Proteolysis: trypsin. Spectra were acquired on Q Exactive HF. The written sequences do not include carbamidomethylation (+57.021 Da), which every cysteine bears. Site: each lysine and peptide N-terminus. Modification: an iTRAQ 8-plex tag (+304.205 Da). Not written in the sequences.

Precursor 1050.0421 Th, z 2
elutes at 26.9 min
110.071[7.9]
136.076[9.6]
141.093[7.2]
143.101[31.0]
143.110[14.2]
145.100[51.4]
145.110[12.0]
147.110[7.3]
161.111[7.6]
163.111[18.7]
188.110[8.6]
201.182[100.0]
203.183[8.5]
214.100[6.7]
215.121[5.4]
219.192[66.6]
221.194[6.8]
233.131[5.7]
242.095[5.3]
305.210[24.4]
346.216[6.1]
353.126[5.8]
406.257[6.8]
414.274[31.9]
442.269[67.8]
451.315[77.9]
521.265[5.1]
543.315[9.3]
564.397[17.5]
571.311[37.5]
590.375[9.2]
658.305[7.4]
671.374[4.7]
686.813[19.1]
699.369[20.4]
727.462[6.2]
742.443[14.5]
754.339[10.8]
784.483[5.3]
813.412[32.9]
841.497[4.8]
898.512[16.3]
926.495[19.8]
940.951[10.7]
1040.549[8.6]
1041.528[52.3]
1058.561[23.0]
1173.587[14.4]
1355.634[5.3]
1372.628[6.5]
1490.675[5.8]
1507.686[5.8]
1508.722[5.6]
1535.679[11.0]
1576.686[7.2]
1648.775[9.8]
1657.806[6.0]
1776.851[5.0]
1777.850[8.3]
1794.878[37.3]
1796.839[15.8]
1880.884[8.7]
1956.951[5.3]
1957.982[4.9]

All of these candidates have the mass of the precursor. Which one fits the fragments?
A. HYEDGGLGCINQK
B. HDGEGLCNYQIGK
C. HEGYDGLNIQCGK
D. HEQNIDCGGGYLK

(D)

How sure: 0.99
Interpreted peaks: 110.071 -> immonium H, 136.076 -> immonium Y, 305.210 -> tag ion, 414.274 -> a1, 442.269 -> b1, 451.315 -> y1, 521.265 -> b6^2+, 543.315 -> a2, 564.397 -> y2, 571.311 -> b2, 658.305 -> b9^2+, 671.374 -> a3, 686.813 -> b10^2+, 699.369 -> b3, 727.462 -> y3, 784.483 -> y4, 813.412 -> b4, 841.497 -> y5, 898.512 -> y6, 926.495 -> b5, 1041.528 -> b6, 1058.561 -> y7, 1173.587 -> y8, 1372.628 -> b10, 1507.686 -> a11, 1535.679 -> b11, 1648.775 -> b12, 1657.806 -> y12